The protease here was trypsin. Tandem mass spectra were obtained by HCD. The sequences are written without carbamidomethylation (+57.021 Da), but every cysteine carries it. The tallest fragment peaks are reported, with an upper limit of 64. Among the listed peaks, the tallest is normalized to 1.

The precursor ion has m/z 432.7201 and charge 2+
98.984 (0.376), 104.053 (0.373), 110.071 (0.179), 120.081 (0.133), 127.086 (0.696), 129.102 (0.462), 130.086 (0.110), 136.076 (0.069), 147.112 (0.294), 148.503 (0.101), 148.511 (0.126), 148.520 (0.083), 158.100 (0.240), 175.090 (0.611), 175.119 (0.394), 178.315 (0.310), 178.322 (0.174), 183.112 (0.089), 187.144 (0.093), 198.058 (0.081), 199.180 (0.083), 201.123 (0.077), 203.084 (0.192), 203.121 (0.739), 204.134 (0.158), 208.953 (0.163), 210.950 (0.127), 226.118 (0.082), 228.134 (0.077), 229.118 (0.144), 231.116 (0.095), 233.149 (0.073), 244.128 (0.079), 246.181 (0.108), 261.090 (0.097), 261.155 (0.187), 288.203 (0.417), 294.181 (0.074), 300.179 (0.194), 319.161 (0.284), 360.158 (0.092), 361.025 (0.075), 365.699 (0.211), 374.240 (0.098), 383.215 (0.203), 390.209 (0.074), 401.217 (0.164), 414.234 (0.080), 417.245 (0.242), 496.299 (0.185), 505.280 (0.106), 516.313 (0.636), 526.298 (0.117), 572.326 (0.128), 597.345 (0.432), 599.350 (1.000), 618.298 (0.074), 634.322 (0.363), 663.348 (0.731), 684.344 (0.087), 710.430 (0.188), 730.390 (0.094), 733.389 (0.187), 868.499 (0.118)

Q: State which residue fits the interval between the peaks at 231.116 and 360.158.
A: The gap amounts to 129.042; the matching residue is glutamate (E) at residue mass 129.043.

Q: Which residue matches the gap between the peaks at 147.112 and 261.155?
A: Peak-to-peak difference 114.043; matches asparagine (N), residue mass 114.043.

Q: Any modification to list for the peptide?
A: No, nothing to report.

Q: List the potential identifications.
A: MVEMLNK, probability 99%

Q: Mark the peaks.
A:
104.053,immonium M
129.102,y1-H2O
130.086,y1-NH3
147.112,y1
203.121,a2
231.116,b2
244.128,y2-NH3
261.155,y2
360.158,b3
374.240,y3
505.280,y4
634.322,y5
733.389,y6
Probable co-eluting peptide: INDSGTITLAHR [z=3] - y1 175.119, b2 228.134, y3 383.215, y4 496.299, y5 597.345, y6 710.430, y8 868.499